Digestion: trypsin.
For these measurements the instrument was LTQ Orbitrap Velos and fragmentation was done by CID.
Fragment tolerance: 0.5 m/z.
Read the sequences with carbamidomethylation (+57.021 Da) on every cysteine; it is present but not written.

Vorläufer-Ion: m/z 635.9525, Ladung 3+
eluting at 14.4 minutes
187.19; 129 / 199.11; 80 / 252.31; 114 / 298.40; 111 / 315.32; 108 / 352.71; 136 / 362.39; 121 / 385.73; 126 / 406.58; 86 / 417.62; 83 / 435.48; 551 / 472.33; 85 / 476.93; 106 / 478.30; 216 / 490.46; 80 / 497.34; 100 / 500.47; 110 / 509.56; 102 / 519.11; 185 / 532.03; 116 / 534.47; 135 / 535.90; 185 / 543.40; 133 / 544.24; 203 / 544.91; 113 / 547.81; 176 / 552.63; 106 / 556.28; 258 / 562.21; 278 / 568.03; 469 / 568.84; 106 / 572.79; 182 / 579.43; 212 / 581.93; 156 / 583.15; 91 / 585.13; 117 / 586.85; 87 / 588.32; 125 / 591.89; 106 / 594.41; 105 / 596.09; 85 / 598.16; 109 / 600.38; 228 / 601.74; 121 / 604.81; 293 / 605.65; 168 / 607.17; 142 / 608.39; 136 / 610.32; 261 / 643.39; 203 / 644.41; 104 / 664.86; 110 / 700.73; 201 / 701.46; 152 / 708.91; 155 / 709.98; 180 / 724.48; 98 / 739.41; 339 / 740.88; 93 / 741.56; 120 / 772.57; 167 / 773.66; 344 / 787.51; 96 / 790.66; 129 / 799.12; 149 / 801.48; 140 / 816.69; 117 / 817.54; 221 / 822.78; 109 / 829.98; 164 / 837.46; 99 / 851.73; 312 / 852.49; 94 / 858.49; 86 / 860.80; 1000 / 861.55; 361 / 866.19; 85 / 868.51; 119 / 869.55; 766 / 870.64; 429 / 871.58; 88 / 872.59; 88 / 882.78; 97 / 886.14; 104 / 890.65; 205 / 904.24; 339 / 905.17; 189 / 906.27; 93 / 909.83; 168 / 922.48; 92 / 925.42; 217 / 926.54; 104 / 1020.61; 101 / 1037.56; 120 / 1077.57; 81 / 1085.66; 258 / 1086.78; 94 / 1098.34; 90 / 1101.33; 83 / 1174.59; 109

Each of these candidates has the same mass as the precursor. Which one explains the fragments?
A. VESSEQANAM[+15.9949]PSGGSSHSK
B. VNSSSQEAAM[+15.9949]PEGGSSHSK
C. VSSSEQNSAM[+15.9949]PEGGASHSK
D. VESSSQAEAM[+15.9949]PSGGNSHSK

The answer is C, VSSSEQNSAM[+15.9949]PEGGASHSK.

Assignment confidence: almost certain
Labelled peaks: 860.80 [y17 2+], 869.55 [y9], 435.48 [y9 2+], 568.03 [b11 2+], 870.64 [y9 M+1], 773.66 [y15 2+], 904.24 [y18 2+], 600.38 [b6-H2O], 643.39 [y7], 772.57 [y8], 708.91 [y14 2+], 801.48 [b8-H2O], 187.19 [b2], 1037.56 [b10], 1174.59 [y12], 644.41 [y7 M+1], 472.33 [b5-H2O], 490.46 [b5]